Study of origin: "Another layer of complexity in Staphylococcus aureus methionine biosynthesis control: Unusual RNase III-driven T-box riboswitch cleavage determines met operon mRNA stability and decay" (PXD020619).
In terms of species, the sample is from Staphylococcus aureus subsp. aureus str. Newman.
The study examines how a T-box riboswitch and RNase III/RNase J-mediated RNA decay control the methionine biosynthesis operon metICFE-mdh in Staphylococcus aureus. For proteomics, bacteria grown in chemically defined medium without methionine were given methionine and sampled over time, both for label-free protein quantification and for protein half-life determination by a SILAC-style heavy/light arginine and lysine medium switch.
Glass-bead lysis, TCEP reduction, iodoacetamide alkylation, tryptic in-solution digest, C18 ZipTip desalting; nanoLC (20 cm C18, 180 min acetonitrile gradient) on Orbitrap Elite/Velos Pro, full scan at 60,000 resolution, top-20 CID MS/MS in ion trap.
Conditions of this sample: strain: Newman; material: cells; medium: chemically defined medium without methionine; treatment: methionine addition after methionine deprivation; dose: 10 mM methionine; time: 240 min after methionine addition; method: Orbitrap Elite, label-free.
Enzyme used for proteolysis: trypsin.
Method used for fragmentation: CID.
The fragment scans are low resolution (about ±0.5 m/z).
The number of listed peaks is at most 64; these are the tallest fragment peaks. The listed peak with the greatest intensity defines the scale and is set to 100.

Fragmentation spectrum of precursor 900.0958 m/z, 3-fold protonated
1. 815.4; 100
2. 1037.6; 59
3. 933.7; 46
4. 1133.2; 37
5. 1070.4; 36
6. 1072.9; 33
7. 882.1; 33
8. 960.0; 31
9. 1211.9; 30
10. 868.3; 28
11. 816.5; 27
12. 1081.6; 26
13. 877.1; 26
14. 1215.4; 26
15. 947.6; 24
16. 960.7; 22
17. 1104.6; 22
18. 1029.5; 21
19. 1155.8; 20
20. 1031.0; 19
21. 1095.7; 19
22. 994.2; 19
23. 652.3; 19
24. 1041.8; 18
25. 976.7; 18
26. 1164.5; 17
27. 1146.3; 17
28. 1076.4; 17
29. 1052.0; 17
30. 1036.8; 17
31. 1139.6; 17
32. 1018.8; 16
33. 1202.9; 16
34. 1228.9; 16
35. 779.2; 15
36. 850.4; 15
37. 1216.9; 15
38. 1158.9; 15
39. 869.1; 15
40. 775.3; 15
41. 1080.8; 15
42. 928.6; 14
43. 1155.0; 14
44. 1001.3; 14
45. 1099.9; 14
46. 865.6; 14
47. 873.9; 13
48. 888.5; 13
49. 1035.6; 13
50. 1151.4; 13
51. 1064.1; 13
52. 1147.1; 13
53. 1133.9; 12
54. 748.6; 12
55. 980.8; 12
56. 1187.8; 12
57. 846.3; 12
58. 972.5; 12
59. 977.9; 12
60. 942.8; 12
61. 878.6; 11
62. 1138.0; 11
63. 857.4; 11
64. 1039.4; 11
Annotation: 652.3 y5 | 815.4 y6 | 928.6 y7 | 1029.5 y8 | 1155.0 y19++ | 1211.9 y20++ | 748.6 b6 | 1139.6 b9 | 942.8 b16++ | 933.7 b16-H2O++ | 816.5 y6 isotope
Hits:
- YIIFPNPMYGSWEATIYNNNYK [90%]
Modified residues: none
Calculated monoisotopic mass: 2697.2574 Da
Precursor mass error: +3.0 ppm
Explained intensity: 24%
Cleavages seen: 8 of 21
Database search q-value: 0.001
Taxon: Staphylococcus aureus
Precursor neutral mass: 2697.266 Da
Residues the ladder does not order: Y1-I2, F4-N6, P7-Y9, G10-A14, N18-K22